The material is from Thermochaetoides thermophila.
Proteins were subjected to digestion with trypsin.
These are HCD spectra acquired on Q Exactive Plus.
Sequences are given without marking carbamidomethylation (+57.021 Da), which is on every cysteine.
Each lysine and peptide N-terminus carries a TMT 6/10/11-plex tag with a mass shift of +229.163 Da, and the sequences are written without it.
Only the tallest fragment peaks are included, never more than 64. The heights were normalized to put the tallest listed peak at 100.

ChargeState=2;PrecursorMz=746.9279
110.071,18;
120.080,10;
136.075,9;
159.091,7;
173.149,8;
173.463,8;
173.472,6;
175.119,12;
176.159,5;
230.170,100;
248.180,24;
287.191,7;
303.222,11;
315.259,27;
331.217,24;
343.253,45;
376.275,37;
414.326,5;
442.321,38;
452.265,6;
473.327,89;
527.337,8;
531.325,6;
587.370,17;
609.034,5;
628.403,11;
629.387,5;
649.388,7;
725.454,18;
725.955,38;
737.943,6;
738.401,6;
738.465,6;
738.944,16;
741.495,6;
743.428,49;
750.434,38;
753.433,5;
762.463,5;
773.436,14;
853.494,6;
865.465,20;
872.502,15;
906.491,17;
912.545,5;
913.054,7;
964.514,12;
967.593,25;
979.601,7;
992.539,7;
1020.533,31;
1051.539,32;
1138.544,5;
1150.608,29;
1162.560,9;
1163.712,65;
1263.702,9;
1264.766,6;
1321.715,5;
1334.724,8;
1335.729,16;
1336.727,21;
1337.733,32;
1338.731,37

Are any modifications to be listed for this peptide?
The answer is no.

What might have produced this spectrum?
IVWDYNPK
Posterior probability: 0.99

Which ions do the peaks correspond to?
376.275 y1+ +K; 473.327 y2+ +P; 587.370 y3+ +N; 750.434 y4+ +Y; 865.465 y5+ +D; 1051.539 y6+ +W; 1150.608 y7+ +V; 343.253 b1+ +I; 442.321 b2+ +V; 628.403 b3+ +W; 743.428 b4+ +D; 906.491 b5+ +Y; 1020.533 b6+ +N; 315.259 a1+; 414.326 a2+; 992.539 a6+; 136.075 immonium Y; 159.091 immonium W; 230.170 tag ion
Likely interfering peptide: TPVPELIIVQR [z=2] - 175.119 y1+; 527.337 b3+; 741.495 y6+; 753.433 b5+; 967.593 y8+; 979.601 b7+; 1163.712 y10+